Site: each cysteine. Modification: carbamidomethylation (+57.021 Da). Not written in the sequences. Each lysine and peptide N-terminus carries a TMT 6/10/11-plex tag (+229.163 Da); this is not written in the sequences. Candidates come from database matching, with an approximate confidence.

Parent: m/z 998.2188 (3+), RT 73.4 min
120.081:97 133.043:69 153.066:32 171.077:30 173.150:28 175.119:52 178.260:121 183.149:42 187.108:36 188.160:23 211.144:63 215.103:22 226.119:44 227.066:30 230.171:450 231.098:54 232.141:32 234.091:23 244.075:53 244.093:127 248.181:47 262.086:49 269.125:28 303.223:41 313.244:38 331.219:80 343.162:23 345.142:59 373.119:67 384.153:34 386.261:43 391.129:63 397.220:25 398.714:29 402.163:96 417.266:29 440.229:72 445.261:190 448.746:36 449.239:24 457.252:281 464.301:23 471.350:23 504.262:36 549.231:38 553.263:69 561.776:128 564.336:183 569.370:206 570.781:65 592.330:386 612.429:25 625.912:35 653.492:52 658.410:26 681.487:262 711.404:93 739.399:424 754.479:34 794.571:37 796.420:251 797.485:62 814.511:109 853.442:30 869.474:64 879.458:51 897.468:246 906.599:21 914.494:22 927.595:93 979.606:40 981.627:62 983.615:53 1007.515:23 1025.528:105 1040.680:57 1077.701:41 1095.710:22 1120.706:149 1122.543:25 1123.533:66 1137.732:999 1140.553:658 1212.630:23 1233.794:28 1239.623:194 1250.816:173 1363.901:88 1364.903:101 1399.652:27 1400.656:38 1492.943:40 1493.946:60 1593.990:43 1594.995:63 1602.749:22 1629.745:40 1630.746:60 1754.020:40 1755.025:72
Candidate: TNFFGTQDVCTELLPLIKPQGR
Confidence in the match: confident
Molecular formula: C129[13C]8H220N32[15N]2O38S | Calculated monoisotopic mass: 2991.6258 Da | Mass error: +2.9 ppm | Explained intensity: 84% | Bond coverage: 20 of 21 | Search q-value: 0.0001 | Precursor neutral mass: 2991.635 Da | Order not fixed by the main ion series: P19-Q20
Fragment assignments:
imm(F): 120.08
imm(C(cam)): 133.04
y1: 175.12
internal-LP-CO: 183.15
internal-DV-CO: 187.11
internal-LP: 211.14
internal-DV: 215.10
internal-PQ: 226.12
intact tag: 230.17
internal-TE: 231.10
y2: 232.14
internal-CT-CO: 234.09
internal-CT-H2O: 244.08
internal-QD: 244.09
internal-CT: 262.09
a1: 303.22
b1: 331.22
internal-QDV: 343.16
internal-TQD: 345.14
internal-CTE-H2O: 373.12
internal-CTE: 391.13
internal-GTQD: 402.16
a2: 417.27
y4-NH3: 440.23
b2: 445.26
y4: 457.25
y6^2+: 464.30
internal-IK: 471.35
a3: 564.34
y8^2+: 569.37
b3: 592.33
y9^2+: 625.91
internal-PLIK: 681.49
a4: 711.40
b4: 739.40
b5: 796.42
y5: 814.51
a6: 869.47
b6-H2O: 879.46
b6: 897.47
internal-PLIKPQ: 906.60
y6: 927.60
b7-H2O: 1007.52
b7: 1025.53
y7: 1040.68
y8-NH3: 1120.71
b8-H2O: 1122.54
b8-NH3: 1123.53
y8: 1137.73
b8: 1140.55
y9-NH3: 1233.79
b9: 1239.62
y9: 1250.82
y10: 1363.90
y10 isotope: 1364.90
b10: 1399.65
b10 isotope: 1400.66
y11: 1492.94
y11 isotope: 1493.95
y12: 1593.99
y12 isotope: 1595.00
b12: 1629.75
b12 isotope: 1630.75
y13: 1754.02
y13 isotope: 1755.03

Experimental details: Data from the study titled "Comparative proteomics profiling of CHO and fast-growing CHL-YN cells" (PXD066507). organism=Cricetulus griseus. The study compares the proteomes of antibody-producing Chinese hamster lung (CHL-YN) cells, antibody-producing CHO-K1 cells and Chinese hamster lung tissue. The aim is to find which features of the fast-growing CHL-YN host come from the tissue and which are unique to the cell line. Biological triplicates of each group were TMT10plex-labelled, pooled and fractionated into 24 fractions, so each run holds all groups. Conditions of this sample: tmt channels: CHO-K1-IgG cells, CHL-YN-IgG cells, lung tissue (triplicates); fraction: 24. Protease for the digest: trypsin. The mass spectrometer used was Orbitrap Fusion Lumos, with HCD as the fragmentation method.